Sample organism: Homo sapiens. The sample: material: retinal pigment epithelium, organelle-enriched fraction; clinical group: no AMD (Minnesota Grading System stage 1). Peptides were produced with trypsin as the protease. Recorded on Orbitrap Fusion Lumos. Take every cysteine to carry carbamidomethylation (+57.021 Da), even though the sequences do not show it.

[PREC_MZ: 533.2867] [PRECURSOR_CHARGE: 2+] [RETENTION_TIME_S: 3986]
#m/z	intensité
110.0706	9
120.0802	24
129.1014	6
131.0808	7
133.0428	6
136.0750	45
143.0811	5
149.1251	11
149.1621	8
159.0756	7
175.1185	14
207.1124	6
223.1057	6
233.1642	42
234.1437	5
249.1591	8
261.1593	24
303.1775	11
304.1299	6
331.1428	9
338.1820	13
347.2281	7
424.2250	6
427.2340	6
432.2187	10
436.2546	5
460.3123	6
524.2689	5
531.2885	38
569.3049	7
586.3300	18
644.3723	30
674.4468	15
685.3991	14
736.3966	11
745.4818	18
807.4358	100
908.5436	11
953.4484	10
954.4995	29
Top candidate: AAAAAAAAAAAPPA (35%)
Neutral mass: 1064.559 Da
Interpreted peaks: 338.1820 [b5-H2O], 569.3049 [b8], 427.2340 [b6], 143.0811 [b2]